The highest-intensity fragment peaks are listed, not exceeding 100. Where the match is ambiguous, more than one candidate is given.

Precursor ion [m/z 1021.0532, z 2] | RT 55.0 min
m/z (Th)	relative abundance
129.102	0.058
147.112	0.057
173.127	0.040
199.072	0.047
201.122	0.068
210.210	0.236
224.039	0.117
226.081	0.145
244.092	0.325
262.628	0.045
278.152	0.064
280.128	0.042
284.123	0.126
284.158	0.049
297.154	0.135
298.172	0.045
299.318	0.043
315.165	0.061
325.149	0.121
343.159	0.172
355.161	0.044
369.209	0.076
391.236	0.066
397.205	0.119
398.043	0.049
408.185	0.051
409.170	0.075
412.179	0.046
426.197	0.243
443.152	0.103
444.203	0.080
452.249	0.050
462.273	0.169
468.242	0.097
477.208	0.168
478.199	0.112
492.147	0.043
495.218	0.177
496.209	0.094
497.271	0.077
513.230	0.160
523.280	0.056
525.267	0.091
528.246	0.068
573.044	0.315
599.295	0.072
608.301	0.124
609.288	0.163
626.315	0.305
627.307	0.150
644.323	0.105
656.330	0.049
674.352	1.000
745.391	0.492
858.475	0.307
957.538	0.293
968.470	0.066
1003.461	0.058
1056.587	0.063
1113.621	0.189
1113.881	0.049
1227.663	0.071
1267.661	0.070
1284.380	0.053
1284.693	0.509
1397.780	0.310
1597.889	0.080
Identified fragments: 147.112: y1 +K | 278.152: y2 +M | 391.236: y3 +L | 462.273: y4 +A | 674.352: y6 +PD | 745.391: y7 +A | 858.475: y8 +L | 957.538: y9 +V | 1113.621: y11 +GV | 1227.663: y12 +N | 1284.693: y13 +G | 1397.780: y14 +I | 1597.889: y16 +SI | 244.092: b2 +EN | 343.159: b3 +V | 444.203: b4 +T | 644.323: b6 +SI | 129.102: y1-H2O | 1267.661: y13-NH3 | 226.081: b2-H2O | 325.149: b3-H2O | 426.197: b4-H2O | 513.230: b5-H2O | 626.315: b6-H2O | 968.470: b10-NH3 | 315.165: a3 | 173.127: int(VT-CO) | 201.122: int(VT) | 284.123: int(APD) | 355.161: int(APDA) | 397.205: int(LAPD) | 528.246: int(PDALM)
Candidates:
  ENVTSIIGNGVVLAPDALMK (0.99)
Formula: C89H153N23O29S
Calculated monoisotopic mass: 2040.0925 Da
Mass error: -0.3 ppm
Bond coverage: 15 of 19
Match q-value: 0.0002

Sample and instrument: Proteolysis: trypsin. Instrument = Q Exactive HF.